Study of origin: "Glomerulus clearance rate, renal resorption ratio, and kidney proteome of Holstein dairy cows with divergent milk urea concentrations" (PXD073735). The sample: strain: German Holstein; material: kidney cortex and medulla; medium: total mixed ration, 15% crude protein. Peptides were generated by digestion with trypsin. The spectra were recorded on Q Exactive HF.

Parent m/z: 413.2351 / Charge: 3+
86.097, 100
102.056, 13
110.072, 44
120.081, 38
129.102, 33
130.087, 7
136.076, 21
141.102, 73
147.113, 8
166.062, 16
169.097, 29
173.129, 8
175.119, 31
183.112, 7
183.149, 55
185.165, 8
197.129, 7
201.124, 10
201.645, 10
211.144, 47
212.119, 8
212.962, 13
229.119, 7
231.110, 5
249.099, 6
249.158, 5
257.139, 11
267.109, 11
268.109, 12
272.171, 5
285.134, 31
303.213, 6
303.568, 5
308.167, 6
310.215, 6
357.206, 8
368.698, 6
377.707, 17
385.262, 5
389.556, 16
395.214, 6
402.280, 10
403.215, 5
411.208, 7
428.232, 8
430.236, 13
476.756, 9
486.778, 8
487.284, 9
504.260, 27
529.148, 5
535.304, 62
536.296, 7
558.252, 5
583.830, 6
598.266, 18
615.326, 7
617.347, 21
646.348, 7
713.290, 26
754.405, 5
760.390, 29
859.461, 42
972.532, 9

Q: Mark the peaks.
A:
86.097: imm(L/I)
102.056: imm(E)
141.102: a2
169.097: b2
175.119: y1
201.645: y3++
303.213: y2
357.206: y9+++
385.262: y3-NH3
389.556: y10+++
402.280: y3
430.236: y7++
486.778: y8++
487.284: y8++ iso1
535.304: y9++
583.830: y10++
646.348: y5
760.390: y6
859.461: y7
972.532: y8

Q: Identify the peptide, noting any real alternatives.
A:
1) APPLVNEDVKR | firm, 99%